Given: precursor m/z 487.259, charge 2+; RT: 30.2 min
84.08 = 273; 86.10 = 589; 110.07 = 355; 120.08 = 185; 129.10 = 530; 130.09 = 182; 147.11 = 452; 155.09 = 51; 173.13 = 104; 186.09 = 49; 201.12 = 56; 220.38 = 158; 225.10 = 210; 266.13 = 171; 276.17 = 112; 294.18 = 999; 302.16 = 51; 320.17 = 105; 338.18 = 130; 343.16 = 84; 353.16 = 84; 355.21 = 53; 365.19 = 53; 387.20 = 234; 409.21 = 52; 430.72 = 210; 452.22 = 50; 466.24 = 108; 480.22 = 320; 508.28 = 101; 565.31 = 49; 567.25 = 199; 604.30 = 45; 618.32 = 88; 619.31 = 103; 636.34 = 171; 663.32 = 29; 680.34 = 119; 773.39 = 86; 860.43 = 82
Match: ISHQVDFK, 99%
PTMs: none | Bonds covered: 7 of 7 | Protein match: Stretchin-Mlck, isoform U (Strn-Mlck, A0A0B4KG35) | Residues whose order the peaks leave open: none
Assigned peaks:
  84.08 imm. K-NH3
  86.10 imm. L/I
  110.07 imm. H
  120.08 imm. F
  129.10 y1-H2O
  130.09 y1-NH3
  147.11 y1
  173.13 a2
  201.12 b2
  225.10 int(SH)
  266.13 int(HQ)
  276.17 y2-H2O
  294.18 y2
  320.17 b3-H2O
  338.18 b3
  343.16 int(QVD)
  353.16 int(SHQ)
  365.19 int(HQV)
  387.20 y6²⁺
  409.21 y3
  430.72 y7²⁺
  452.22 int(SHQV)
  466.24 b4
  480.22 int(HQVD)
  508.28 y4
  565.31 b5
  618.32 y5-H2O
  619.31 y5-NH3
  636.34 y5
  663.32 b6-NH3
  680.34 b6
  773.39 y6
  860.43 y7

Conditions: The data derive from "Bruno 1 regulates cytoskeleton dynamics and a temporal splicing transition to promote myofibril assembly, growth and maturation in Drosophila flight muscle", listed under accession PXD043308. This one is from Drosophila melanogaster. Conditions of this sample: material: flight muscle. The digest was prepared with trypsin. Fragmentation was carried out by HCD, with Q Exactive HF as the instrument.